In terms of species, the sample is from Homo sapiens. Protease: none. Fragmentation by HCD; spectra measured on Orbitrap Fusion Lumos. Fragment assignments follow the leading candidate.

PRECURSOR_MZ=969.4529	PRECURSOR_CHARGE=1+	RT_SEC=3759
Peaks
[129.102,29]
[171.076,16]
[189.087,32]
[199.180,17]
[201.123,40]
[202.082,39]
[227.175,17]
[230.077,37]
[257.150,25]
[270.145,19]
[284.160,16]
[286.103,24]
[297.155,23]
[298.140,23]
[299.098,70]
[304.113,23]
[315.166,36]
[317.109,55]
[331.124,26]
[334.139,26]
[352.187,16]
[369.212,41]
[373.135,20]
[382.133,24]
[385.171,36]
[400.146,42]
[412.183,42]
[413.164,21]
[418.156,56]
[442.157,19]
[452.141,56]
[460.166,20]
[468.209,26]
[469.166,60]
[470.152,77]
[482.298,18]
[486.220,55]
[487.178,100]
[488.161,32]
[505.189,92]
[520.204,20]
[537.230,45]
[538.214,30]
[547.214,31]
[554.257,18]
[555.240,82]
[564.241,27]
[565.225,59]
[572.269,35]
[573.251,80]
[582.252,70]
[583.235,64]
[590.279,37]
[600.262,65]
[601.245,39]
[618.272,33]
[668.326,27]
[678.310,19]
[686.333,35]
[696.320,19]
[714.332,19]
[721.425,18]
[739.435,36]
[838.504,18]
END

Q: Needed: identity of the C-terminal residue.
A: Tyrosine, i.e. Y.

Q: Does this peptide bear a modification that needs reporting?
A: No modifications to list.

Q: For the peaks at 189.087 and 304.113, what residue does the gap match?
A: The gap is 115.026, which matches aspartate (D), residue mass 115.027.

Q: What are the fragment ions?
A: 352.187 (y3), 189.087 (b2), 304.113 (b3), 418.156 (b4), 505.189 (b5), 618.272 (b6), 400.146 (b4-H2O), 487.178 (b5-H2O), 488.161 (b5-NH3), 600.262 (b6-H2O), 601.245 (b6-NH3), 714.332 (b7-NH3), 590.279 (a6), 297.155 (NSL-H2O internal), 299.098 (DNS-H2O internal), 315.166 (NSL internal), 317.109 (DNS internal), 331.124 (TDN internal)

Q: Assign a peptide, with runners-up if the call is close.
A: STDNSLLGY (high, 99%)

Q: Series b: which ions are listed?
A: b2, b3, b4, b5 and b6.

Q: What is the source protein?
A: Partitioning defective 6 homolog beta (PARD6B, Q9BYG5), residues 268 to 276.

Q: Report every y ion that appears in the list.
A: y3.

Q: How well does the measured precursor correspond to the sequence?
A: With a calculated m/z of 969.4524, the error comes to +0.5 ppm.